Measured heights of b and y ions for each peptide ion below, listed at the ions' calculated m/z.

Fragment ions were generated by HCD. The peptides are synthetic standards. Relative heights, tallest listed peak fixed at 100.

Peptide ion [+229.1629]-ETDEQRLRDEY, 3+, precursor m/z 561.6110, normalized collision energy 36
182.08[19] (y1)
359.21[14] (b1)
460.26[15] (b2)
490.25[34] (y7++)
494.75[10] (b6++)
551.29[2] (b7++)
554.77[41] (y8++)
575.29[100] (b3)
582.25[5] (y4)
629.34[2] (b8++)
662.81[9] (y10++)
695.34[18] (y5)
704.33[36] (b4)
832.39[2] (b5)

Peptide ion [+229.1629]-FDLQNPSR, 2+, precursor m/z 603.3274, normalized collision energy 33
175.12[100] (y1)
359.20[16] (y3)
377.24[13] (b1)
473.25[8] (y4)
492.27[70] (b2)
601.31[9] (y5)
605.35[21] (b3)
714.39[69] (y6)
733.41[40] (b4)
829.42[22] (y7)
847.45[53] (b5)
944.50[1] (b6)
1031.54[34] (b7)

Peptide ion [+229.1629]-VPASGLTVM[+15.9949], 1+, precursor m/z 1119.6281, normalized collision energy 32
166.05[7] (y1)
265.12[5] (y2)
329.24[100] (b1)
366.17[4] (y3)
426.29[5] (b2)
497.33[21] (b3)
536.27[1] (y5)
584.36[19] (b4)
623.31[2] (y6)
641.38[27] (b5)
754.47[41] (b6)
791.40[29] (y8)
855.51[55] (b7)
954.58[33] (b8)